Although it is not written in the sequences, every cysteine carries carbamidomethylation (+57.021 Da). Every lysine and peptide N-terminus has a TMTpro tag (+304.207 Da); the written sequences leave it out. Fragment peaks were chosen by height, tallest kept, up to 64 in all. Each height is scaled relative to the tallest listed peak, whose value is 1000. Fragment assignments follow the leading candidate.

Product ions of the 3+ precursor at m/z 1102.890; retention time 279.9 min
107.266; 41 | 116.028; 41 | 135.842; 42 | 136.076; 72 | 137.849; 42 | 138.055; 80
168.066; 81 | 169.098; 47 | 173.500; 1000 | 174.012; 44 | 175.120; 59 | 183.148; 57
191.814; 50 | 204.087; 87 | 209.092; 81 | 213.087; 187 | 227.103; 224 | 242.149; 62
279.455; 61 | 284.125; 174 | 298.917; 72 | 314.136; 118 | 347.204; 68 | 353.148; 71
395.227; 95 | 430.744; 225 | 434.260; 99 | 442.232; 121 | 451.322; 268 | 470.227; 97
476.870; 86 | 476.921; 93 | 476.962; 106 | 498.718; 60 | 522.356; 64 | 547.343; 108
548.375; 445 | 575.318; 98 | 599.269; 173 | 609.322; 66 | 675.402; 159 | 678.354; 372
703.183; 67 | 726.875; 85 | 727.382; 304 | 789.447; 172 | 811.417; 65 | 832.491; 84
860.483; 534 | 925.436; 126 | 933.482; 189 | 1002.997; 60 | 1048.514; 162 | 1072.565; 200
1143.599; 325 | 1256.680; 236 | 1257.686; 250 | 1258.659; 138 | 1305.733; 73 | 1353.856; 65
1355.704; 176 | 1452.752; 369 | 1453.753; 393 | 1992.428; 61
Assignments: 175.12 [y(1)], 284.13 [int(APD)], 314.14 [int(PES)], 347.20 [y(3)], 434.26 [b(1)], 470.23 [int(PESGV)], 547.34 [b(2)], 575.32 [y(5)], 599.27 [int(PESGVE)], 675.40 [b(3)], 678.35 [y(12)²⁺], 726.88 [y(13)²⁺], 789.45 [b(4)], 832.49 [a(5)], 860.48 [b(5)], 933.48 [y(8)], 1048.51 [y(9)], 1072.57 [b(7)], 1143.60 [b(8)], 1256.68 [b(9)], 1257.69 [b(9)+i], 1258.66 [y(11)], 1355.70 [y(12)], 1452.75 [y(13)], 1453.75 [y(13)+i]
Putative IDs:
  ELQNAPDAIPESGVEPPPLDTAWVEATR [strong]
Mods: only the fixed ones
Chemical formula: C140[13C]7H229N35[15N]2O49
Calculated mass: 3305.6740 Da
Bonds covered: 16 of 27
Protein match: COP9 signalosome complex subunit 1 (Gps1, Q99LD4)
Neutral mass: 3305.648 Da
Order taken from the database: P6-D7, P10-E15, P18-L19, T21-W23, V24-E25, A26-T27

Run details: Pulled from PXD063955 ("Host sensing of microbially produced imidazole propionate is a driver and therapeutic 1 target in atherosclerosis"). Sample: Mus musculus. The protease used was trypsin. Fragment spectra were generated by HCD and measured on Orbitrap Fusion.